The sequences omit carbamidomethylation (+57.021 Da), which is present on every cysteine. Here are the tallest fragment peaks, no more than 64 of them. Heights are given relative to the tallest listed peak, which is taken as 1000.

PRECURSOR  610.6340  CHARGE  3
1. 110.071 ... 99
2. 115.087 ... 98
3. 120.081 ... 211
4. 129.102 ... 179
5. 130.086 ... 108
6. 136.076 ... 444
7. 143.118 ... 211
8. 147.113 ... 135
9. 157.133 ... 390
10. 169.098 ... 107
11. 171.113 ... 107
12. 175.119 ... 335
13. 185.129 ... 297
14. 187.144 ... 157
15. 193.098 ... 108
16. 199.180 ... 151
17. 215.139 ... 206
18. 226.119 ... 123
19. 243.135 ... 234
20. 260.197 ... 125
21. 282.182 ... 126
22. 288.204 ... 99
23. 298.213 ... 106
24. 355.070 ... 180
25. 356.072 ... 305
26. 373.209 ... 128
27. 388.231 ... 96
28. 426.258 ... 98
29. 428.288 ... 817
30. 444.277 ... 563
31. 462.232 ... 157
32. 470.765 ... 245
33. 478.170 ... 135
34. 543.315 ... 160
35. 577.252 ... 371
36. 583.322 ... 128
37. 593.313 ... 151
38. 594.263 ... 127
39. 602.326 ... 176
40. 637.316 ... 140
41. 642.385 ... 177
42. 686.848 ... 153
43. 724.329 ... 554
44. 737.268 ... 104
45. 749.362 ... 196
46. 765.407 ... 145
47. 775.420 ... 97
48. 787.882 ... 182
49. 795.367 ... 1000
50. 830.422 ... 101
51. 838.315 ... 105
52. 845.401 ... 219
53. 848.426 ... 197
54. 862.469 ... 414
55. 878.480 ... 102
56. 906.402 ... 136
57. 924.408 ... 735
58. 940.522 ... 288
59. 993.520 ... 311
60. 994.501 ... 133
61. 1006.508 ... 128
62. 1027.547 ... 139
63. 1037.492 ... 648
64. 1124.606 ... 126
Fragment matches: 147.11 = y1, 260.20 = y2, 428.29 = y4, 543.32 = y5, 642.39 = y6, 862.47 = y8, 594.26 = b5, 129.10 = y1-H2O, 130.09 = y1-NH3, 478.17 = b4-NH3, 737.27 = b6-NH3, 838.32 = b7-NH3, 282.18 = int. PAL, 110.07 = immonium H, 136.08 = immonium Y
Best match: QDNHVCTLGYVDPALK [90%]
Modified residues: only the fixed ones | Molecular formula: C79H124N22O26S | Calculated mass: 1828.8778 Da | Precursor mass error: +1.3 ppm | Bond coverage: 7 of 15 | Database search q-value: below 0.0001 | Source protein: Uncharacterized protein Rv1815 (Rv1815, P9WLR9) | Protein positions: 40-55 | Taxon: Mycobacterium tuberculosis | Measured neutral mass: 1828.880 Da
Probably mixed in: ALLEAFDESAR (2+), giving 175.12 = y1, 185.13 = b2, 298.21 = b3, 462.23 = y4, 724.33 = y6, 795.37 = y7, 924.41 = y8, 1037.49 = y9

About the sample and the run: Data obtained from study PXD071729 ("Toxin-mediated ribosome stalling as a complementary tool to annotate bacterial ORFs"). This one is from Mycobacterium tuberculosis H37Rv. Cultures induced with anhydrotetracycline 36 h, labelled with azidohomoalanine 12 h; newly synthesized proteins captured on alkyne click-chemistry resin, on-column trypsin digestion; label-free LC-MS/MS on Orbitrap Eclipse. The protein sample was treated with trypsin for digestion. Analysis was carried out on Orbitrap Eclipse.